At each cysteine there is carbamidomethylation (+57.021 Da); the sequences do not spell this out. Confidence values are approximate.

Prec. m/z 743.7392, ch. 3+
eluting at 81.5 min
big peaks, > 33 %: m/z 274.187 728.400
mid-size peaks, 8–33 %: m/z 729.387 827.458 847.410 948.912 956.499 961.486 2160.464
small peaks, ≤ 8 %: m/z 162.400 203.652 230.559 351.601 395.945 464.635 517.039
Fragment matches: 274.19 y2, 728.40 y6, 827.46 y7, 956.50 y8, 847.41 b8
Shortlist:
1. LSLGDDFVLLSLEVPLEDVR, 0.90
PTMs: none; Chemical formula: C101H165N23O33; Calculated mass: 2228.1940 Da; Matched intensity: 63%; Cleavages seen: 5 of 19; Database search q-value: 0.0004; From protein: Class III H2-Slp sex-limited protein gene, exons 1, 2 and 3 (V9GZK7); Location: 74-93; Neutral mass: 2228.196 Da; Order not fixed by the main ion series: L1-V8, L9-L12, P15-D18, V19-R20

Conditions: Organism(s): Mus musculus. The study asks which proteins on plasma-derived exosomes may relate to exosome clearance, which is delayed in mice lacking macrophages. Exosomes from the plasma of macrophage-depleted mice and of untreated control mice were compared by proteomics, with three samples per group. Recorded for this sample: material: plasma-derived exosomes; treatment: macrophage depletion. Proteins were proteolysed with trypsin. The data come from Q Exactive.